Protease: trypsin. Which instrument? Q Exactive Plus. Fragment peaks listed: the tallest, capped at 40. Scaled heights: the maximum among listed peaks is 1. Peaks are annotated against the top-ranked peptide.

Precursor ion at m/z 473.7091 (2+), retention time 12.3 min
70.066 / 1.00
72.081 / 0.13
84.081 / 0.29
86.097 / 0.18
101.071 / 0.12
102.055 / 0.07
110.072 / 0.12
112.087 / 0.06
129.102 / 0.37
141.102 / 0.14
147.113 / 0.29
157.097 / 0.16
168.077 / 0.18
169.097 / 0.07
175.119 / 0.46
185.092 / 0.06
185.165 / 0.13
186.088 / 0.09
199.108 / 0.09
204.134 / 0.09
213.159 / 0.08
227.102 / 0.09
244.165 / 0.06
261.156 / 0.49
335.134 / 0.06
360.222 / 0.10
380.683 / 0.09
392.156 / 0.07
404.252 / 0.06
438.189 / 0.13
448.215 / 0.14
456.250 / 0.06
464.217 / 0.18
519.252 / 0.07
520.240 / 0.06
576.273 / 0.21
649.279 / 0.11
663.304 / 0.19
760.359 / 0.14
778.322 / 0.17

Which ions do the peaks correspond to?
y(1) +R	175.119
y(4) +EES	520.240
y(5) +E	649.279
y(6) +E	778.322
y(7)^2 +P	438.189
b(2) +AP	169.097
a(2)	141.102
immonium P	70.066
immonium E	102.055
immonium R-NH3	112.087

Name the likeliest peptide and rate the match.
APEEEESR
Assignment confidence: confident, 99%
Other possibilities: n/a

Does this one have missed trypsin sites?
It has none.

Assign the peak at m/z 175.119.
m/z 175.119 is assigned as y(1), that is, the last residue (R), charge 1+.

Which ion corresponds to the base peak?
m/z 70.066 = immonium P; the immonium ion of proline.